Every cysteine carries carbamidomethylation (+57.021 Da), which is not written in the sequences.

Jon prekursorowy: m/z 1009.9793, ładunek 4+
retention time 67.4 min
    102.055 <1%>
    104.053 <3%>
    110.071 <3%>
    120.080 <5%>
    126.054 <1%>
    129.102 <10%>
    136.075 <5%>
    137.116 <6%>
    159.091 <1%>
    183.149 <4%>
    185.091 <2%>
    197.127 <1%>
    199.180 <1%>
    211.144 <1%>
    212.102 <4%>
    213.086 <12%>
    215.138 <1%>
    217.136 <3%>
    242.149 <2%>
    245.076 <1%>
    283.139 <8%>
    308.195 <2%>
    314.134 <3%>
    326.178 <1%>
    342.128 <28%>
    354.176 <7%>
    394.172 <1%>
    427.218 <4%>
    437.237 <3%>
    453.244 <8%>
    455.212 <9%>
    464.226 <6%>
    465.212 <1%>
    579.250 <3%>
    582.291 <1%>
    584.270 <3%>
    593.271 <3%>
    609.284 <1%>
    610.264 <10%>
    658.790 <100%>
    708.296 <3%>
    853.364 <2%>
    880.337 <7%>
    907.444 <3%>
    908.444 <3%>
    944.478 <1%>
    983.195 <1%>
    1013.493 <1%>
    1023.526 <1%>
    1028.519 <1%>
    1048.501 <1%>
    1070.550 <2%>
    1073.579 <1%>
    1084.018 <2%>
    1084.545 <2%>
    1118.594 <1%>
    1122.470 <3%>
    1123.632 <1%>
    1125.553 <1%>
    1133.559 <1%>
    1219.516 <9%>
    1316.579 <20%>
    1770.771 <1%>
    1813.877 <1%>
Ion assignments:
m/z 464.226: y4
m/z 579.250: y5
m/z 708.296: y6
m/z 880.337: y8
m/z 1122.470: y10
m/z 1219.516: y11
m/z 610.264: y11^2
m/z 1316.579: y12
m/z 658.790: y12^2
m/z 1770.771: y16
m/z 1813.877: b17
m/z 907.444: b17^2
m/z 1048.501: b20^2
m/z 1084.018: b21^2
m/z 1133.559: b22^2
m/z 217.136: a2
m/z 183.149: int(IP-CO)
m/z 185.091: int(PD-CO)
m/z 197.127: int(VP)
m/z 211.144: int(IP)
m/z 212.102: int(PN)
m/z 213.086: int(PD)
m/z 242.149: int(VAA)
m/z 245.076: int(DE)
m/z 283.139: int(PNA)
m/z 308.195: int(IPP)
m/z 342.128: int(PDE)
m/z 354.176: int(PNAA)
m/z 437.237: int(EIPP)
m/z 453.244: int(PNAAV)
m/z 455.212: int(PDEI)
m/z 609.284: int(PPLEGD)
m/z 102.055: imm(E)
m/z 104.053: imm(M)
Candidate peptides:
#1 MIKLGLGIDEDEVAAEEPNAAVPDEIPPLEGDEDASRM with an M+1 precursor, probability 90%
PTMs: none
Calculated mass: 4034.8977 Da
Intensity explained: 79%
Backbone bonds with an ion: 11 of 37
Protein match: Heat shock protein HSP 90-beta (HSP90AB1, P08238)
Measured neutral mass: 4035.888 Da (M+1 peak)

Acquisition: The biological source of the sample is Homo sapiens. The sample: material: cell lysate; method: SILAC, Q Exactive; silac pair: MCF-10A vs MCF-7. Acquired with HCD fragmentation.